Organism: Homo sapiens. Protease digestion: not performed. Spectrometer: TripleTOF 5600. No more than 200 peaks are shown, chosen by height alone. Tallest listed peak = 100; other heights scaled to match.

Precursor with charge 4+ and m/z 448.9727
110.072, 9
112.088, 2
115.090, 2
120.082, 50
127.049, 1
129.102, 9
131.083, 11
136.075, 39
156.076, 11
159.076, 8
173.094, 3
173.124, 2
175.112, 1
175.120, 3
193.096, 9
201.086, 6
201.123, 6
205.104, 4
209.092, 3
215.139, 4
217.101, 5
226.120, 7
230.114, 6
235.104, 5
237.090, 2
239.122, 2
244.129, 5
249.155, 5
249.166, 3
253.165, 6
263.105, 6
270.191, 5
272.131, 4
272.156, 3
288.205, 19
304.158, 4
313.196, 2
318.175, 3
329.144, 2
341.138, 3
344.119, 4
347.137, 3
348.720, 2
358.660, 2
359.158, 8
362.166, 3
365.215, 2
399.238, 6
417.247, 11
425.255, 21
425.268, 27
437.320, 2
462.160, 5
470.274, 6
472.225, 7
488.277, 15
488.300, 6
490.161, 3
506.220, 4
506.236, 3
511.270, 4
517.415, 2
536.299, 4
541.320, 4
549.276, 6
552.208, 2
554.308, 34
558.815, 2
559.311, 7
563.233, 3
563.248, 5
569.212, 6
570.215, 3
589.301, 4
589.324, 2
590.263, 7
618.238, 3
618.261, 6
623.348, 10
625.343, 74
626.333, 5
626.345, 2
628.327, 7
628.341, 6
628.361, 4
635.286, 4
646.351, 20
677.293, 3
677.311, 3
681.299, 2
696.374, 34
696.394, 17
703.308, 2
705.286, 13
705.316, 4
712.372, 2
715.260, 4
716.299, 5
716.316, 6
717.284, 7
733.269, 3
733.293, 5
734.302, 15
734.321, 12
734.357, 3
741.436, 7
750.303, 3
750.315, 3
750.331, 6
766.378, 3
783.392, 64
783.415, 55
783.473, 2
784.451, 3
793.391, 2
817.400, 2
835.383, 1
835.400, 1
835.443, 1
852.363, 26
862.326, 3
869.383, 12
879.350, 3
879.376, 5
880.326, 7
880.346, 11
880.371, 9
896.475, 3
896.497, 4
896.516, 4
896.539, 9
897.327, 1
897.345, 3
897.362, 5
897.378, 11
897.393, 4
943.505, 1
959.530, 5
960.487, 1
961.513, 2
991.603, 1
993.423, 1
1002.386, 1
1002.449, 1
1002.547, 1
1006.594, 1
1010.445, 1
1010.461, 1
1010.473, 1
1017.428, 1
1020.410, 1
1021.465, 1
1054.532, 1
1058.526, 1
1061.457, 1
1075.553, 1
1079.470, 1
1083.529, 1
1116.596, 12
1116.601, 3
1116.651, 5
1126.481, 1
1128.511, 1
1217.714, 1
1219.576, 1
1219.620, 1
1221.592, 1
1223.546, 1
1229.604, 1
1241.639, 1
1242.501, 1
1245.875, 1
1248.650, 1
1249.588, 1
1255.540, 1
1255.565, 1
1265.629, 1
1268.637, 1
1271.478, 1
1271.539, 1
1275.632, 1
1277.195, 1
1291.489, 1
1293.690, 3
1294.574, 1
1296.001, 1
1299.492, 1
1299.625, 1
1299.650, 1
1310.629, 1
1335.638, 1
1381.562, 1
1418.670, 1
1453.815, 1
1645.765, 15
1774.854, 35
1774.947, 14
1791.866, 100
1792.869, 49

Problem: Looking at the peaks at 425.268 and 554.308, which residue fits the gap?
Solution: The interval measures 129.040 and matches glutamate (E), residue mass 129.043.

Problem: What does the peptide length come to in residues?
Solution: Length: 16 residues.

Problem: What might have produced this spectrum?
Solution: FDKDGNGYISAAELRH
Estimated probability: 99%

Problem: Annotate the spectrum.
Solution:
156.076 y1+
425.268 y3+
554.308 y4+
625.343 y5+
696.374 y6+
783.415 y7+
896.497 y8+
1116.596 y10+
1645.765 y15+
549.276 y15+++
263.105 b2+
506.220 b4+
563.248 b5+
677.293 b6+
734.302 b7+
897.378 b8+
1010.461 b9+
536.299 y4-H2O+
766.378 y7-NH3+
716.299 b7-H2O+
717.284 b7-NH3+
358.660 b7-H2O++
879.376 b8-H2O+
880.346 b8-NH3+
993.423 b9-NH3+
1079.470 b10-H2O+
235.104 a2+
869.383 a8+
1792.869 precursor+
230.114 SAA internal
344.119 DGNG internal
359.158 DKD internal
399.238 ELR internal
470.274 AELR internal
110.072 Imm-H
112.088 Imm-R-NH3
120.082 Imm-F
136.075 Imm-Y
626.345 y5+ 13C